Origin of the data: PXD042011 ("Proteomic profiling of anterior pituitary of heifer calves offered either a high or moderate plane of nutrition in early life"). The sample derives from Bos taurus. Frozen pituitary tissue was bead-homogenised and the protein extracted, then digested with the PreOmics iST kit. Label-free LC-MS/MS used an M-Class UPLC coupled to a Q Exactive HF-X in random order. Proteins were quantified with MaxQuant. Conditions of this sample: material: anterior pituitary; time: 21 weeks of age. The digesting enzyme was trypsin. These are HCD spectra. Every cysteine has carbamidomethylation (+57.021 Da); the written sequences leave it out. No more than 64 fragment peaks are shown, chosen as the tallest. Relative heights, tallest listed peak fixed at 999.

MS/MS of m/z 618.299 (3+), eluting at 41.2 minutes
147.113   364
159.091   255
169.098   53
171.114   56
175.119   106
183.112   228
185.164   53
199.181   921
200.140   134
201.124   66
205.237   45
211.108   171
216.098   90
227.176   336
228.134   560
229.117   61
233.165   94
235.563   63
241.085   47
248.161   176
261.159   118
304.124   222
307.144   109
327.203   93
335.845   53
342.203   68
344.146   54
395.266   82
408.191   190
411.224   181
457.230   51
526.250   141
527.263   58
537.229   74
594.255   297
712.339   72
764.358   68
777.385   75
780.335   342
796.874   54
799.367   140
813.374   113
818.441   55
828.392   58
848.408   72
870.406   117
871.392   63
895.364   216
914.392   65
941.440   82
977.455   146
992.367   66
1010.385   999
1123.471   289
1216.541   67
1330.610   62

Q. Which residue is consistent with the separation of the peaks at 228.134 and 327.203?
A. Difference 99.069, in line with valine (V) (residue mass 99.068).

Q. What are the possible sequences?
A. LNVIRNDNDSWDYTK, probability 0.99

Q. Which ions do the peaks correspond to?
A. y1 (147.11); imm. W (159.09); a2 (200.14); b2-17 (211.11); b2 (228.13); y2 (248.16); b3 (327.20); y3 (411.22); y4 (526.25); y5 (712.34); y6 (799.37); y13^2 (813.37); y14^2 (870.41); y7 (914.39)

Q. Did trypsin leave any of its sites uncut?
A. The chain stayed uncut after R5, which makes 1.

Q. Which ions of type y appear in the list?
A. y1, y2, y3, y4, y5, y6, y7, y13 and y14.

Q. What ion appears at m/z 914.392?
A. Peak at m/z 914.392, assigned y7: the last 7 residues (DSWDYTK), charge 1+.

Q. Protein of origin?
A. Heterogeneous nuclear ribonucleoprotein L-like (HNRPLL, Q08E28), residues 246 to 260 (other genes whose proteins hold it: 1).